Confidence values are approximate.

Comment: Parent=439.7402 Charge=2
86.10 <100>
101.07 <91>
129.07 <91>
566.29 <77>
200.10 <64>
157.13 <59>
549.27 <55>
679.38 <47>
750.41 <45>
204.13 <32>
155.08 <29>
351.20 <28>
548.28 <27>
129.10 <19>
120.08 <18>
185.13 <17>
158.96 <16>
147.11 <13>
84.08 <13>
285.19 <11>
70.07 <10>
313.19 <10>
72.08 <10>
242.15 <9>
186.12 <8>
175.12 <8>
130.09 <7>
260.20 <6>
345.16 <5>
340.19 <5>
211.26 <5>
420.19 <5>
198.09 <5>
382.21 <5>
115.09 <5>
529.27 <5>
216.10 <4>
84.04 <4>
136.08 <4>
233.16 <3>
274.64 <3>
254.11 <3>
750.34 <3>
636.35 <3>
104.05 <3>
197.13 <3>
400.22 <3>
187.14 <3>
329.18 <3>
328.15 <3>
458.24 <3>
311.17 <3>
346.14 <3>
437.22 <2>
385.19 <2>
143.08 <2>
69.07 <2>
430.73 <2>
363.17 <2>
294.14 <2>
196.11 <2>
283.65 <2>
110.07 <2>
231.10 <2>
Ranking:
* GAAIQSFGK - 0.99
Modifications: none; Elemental formula: C39H63N11O12; Theoretical neutral mass: 877.4658 Da; Mass error: +0.1 ppm; Intensity explained: 86%; Source protein: RDD family protein (NVIE_011420, A0A060HQC1); Residues: 113-121; Species: Nitrososphaera viennensis; Precursor neutral mass: 877.466 Da; Residues whose order the peaks leave open: G1-A2, Q5-S6
What each peak is: y1 = 147.11, y2 = 204.13, y3 = 351.20, y5 = 566.29, y5++ = 283.65, y6 = 679.38, y6++ = 340.19, y7 = 750.41, b2 = 129.07, b3 = 200.10, b4 = 313.19, y1-H2O = 129.10, y1-NH3 = 130.09, y2-H2O = 186.12, y5-H2O = 548.28, y5-NH3 = 549.27, y5-H2O++ = 274.64, a2 = 101.07, a4 = 285.19, precursor-H2O++ = 430.73, AA-CO internal = 115.09, AA internal = 143.08, AI-CO internal = 157.13, AI internal = 185.13, QS-H2O internal = 198.09, QS internal = 216.10, IQ internal = 242.15, IQS-H2O internal = 311.17, IQS internal = 329.18, QSF-H2O internal = 345.16, QSF internal = 363.17, AIQS internal = 400.22, QSFG internal = 420.19, Q-NH3 immonium = 84.04, K-NH3 immonium = 84.08, L/I immonium = 86.10, F immonium = 120.08

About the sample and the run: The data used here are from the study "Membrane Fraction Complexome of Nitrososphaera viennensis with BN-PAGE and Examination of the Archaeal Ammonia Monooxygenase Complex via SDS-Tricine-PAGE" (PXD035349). Sample organism: Nitrososphaera viennensis EN76. Sample conditions: strain: EN76; material: membrane fraction; medium: freshwater medium with ammonium chloride and pyruvate; setting: continuous bioreactor culture; extract: n-dodecyl-beta-D-maltoside solubilised membrane proteins, gel bands. Digested with trypsin. MS/MS acquired on Q Exactive HF. Where isotope peaks gave a fragment's charge, it was converted to its singly charged m/z.